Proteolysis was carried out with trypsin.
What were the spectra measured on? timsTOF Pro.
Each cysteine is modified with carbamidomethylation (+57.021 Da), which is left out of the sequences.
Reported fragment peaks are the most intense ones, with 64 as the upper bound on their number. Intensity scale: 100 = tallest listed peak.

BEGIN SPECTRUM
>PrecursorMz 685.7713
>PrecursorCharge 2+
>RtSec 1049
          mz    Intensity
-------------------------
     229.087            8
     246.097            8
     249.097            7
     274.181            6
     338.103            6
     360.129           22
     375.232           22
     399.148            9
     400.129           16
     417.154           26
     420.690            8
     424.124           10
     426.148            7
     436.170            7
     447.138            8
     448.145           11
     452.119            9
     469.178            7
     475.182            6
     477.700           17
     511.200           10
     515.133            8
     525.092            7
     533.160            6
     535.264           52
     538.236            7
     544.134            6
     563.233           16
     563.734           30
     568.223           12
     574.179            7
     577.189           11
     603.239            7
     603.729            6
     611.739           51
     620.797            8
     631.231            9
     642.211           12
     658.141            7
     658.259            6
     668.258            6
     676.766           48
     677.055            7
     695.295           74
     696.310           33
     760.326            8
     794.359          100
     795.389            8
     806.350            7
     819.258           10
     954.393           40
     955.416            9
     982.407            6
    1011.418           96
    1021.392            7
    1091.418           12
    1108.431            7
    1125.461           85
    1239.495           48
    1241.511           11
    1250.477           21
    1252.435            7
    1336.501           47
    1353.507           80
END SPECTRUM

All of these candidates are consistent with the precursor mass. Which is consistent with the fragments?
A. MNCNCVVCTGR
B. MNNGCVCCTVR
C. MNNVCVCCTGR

(B)
Per candidate, the matched b and y ions number 3 for A, 13 for B and 5 for C.

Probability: 99%
Labelled peaks: 375.232 = y3, 535.264 = y4, 695.295 = y5, 794.359 = y6, 954.393 = y7, 477.700 = y7^2+, 1011.418 = y8, 1125.461 = y9, 563.233 = y9^2+, 1239.495 = y10, 360.129 = b3, 417.154 = b4, 577.189 = b5, 1108.431 = y9-NH3, 611.739 = y10-NH3^2+, 399.148 = b4-H2O, 400.129 = b4-NH3, 819.258 = b7-NH3, 676.766 = parent-H2O^2+